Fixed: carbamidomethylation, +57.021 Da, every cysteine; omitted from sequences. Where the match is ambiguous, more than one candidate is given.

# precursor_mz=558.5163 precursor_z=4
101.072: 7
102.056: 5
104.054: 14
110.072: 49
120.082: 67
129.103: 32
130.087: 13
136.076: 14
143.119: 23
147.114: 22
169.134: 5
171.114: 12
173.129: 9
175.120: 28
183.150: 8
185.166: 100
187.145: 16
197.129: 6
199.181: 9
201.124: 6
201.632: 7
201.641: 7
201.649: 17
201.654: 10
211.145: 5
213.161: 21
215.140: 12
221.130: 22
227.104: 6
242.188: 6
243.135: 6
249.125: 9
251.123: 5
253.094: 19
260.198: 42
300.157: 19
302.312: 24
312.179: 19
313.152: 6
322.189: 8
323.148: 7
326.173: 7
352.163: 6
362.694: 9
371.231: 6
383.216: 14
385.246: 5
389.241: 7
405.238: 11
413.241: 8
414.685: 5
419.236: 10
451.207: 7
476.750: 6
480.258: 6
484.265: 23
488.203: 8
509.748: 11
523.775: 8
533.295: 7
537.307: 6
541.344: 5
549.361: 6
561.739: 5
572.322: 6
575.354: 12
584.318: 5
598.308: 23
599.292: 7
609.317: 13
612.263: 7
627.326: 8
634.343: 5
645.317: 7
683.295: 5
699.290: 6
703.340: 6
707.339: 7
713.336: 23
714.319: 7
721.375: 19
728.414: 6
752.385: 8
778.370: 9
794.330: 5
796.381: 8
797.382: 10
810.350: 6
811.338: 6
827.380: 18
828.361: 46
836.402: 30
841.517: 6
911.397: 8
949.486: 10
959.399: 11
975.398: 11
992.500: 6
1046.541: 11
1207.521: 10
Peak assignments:
mz,ion
175.12,y1 +R
312.18,y2 +H
383.22,y3 +A
484.27,y4 +T
598.31,y5 +N
713.34,y6 +D
828.36,y7 +N(+0.98)
414.69,y7 2+
975.40,y8 +M(+15.99)
488.20,y8 2+
561.74,y9 2+ +F
612.26,y10 2+ +T
213.16,b2 +VL
810.35,y7-H2O
811.34,y7-NH3
911.40,y8-CH4SO
185.17,a2
242.19,a3
323.15,GQH internal
451.21,GQHQ internal
101.07,Imm-Q
104.05,Imm-M
110.07,Imm-H
120.08,Imm-F
Putative IDs:
1. VLGQHQMTITFM(+15.99)N(+0.98)DNTAHR | likely, 70%
2. VLGQHQMTITFM(+15.99)NDN(+0.98)TAHR | long shot, 30%
The peaks do not settle the modification site.
From protein: Zona pellucida sperm-binding protein 2 (ZP2, Q9BH10) | Organism: Bos taurus | Neutral mass: 2230.036 Da

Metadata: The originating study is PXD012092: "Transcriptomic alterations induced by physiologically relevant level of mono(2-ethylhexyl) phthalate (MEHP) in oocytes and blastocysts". The sample is from Bos taurus. Sample details: material: in vitro matured oocytes (pool of 200). enzyme=trypsin. The data come from Q Exactive.